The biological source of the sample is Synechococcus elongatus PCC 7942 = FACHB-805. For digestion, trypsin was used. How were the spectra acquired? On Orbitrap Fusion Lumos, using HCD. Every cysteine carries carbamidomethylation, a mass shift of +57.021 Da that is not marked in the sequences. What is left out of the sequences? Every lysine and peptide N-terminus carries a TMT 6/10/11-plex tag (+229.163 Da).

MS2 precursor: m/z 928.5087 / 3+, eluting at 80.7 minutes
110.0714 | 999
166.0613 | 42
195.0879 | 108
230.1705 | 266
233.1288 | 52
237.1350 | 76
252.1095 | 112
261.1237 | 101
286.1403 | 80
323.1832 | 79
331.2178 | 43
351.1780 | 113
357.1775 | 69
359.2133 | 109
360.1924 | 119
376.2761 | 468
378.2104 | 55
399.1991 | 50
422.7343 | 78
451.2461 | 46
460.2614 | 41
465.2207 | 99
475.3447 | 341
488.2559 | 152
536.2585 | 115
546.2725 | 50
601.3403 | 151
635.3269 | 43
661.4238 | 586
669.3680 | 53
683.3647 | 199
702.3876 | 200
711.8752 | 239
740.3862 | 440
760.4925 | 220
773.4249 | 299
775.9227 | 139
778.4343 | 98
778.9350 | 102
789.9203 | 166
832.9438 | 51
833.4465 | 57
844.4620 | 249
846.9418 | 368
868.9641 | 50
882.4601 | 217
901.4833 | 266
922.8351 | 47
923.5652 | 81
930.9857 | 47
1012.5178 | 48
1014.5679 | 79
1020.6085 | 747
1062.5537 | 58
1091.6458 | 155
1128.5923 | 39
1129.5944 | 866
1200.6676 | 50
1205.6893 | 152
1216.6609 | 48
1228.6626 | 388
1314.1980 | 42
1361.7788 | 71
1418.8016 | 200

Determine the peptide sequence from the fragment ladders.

The precursor's neutral mass is 2782.504 Da, given m/z 928.5087 and charge 3+.

Reading from the C-terminal end, the y series starts at water plus a proton (19.018):
y1 376.2761: +357.2583 = K(+229.16)
y2 475.3447: +99.0686 = V
y3 661.4238: +186.0791 = W
y4 760.4925: +99.0687 = V
y6 1020.6085: +260.1160 = a mass that would fit L/I + M(+15.99), or P + Y
y7 1091.6458: +71.0373 = A
y8 1205.6893: +114.0435 = N
y(n) 1361.7788: +156.0895 = a mass that would fit R, or G + V
y(n) 1418.8016: +57.0228 = G
From the final y ion to the full peptide (MH+): 1364.71 = a stretch that the mass alone does not identify

b ladder, starting at 1.007 for a proton, read from the N-terminus:
b1 359.2133: +358.2060 = E with the terminal +229.16
b2 488.2559: +129.0426 = E
b3 601.3403: +113.0844 = L/I
b4 702.3876: +101.0473 = T
b5 773.4249: +71.0373 = A
b6 844.4620: +71.0371 = A
b7 901.4833: +57.0213 = G
b8 1014.5679: +113.0846 = L/I
b9 1129.5944: +115.0265 = D
b10 1228.6626: +99.0682 = V

Joining the ladders at b 1228.6626 and y 1418.8016: 137.05 = H

Together the steps give EELTAAGLDVHG[156.0895 Da]NA[260.1160 Da]VWVK, with each open stretch written as its mass. Any L could be I.

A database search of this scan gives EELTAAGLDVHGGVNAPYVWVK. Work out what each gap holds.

GV accounts for the 156.0895 gap (calc. 156.090).
PY accounts for the 260.1160 gap (calc. 260.116).
Peptide mass: 2782.506 Da (calculated).

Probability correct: 0.99
Ion assignments: imm(H) at 110.0714, int. HG at 195.0879, intact tag at 230.1705, int. PY-CO at 233.1288, int. VH at 237.1350, int. HGG at 252.1095, int. PY at 261.1237, int. GLD at 286.1403, y3(2+) at 331.2178, int. VHGG at 351.1780, int. AGLD at 357.1775, b1 at 359.2133, int. PYV at 360.1924, y1 at 376.2761, a2 at 460.2614, y2 at 475.3447, b2 at 488.2559, int. PYVW at 546.2725, b3 at 601.3403, y3 at 661.4238, b11(2+) at 683.3647, b4 at 702.3876, b12(2+) at 711.8752, b13(2+) at 740.3862, y4 at 760.4925, b5 at 773.4249, y12(2+) at 778.4343, y12(2+) isotope at 778.9350, b14(2+) at 789.9203, b6 at 844.4620, b15(2+) at 846.9418, b16(2+) at 882.4601, b7 at 901.4833, prec-NH3(3+) at 922.8351, b17(2+) at 930.9857, b18(2+) at 1012.5178, b8 at 1014.5679, y6 at 1020.6085, y7 at 1091.6458, b9 at 1129.5944, a10 at 1200.6676, y8 at 1205.6893, b10 at 1228.6626, y10 at 1361.7788, y11 at 1418.8016